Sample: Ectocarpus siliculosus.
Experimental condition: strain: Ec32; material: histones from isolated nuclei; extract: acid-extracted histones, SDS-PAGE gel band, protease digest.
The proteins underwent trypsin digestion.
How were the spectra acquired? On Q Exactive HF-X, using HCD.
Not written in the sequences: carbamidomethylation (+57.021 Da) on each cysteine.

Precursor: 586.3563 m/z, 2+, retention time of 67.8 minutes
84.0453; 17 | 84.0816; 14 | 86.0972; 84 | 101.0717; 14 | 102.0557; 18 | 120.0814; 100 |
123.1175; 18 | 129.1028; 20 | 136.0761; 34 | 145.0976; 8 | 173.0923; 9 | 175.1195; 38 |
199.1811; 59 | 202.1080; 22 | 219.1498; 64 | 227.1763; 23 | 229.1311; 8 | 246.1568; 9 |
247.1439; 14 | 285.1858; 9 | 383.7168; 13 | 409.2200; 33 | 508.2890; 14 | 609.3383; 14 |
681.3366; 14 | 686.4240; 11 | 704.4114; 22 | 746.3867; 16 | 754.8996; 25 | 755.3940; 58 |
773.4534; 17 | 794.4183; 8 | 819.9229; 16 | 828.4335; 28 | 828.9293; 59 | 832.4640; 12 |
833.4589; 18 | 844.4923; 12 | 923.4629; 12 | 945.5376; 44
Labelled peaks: y6+ = 686.4240; y7+ +S = 773.4534; y8+ +A = 844.4923; y9+ +T = 945.5376; b2+ +LI = 227.1763; a2+ = 199.1811; imm. E-H2O = 84.0453; imm. L/I = 86.0972; imm. E = 102.0557
Rank 1: LITASGLVERL
Confidence: 85%
Lower-ranked matches: another sequence or form (15%)
Modified residues: none | Formula: C52H94N14O16 | Backbone bonds with an ion: 4 of 10 | Organism: Ectocarpus siliculosus | Observed mass: 1170.698 Da | Cleavage: one end was not made by the enzyme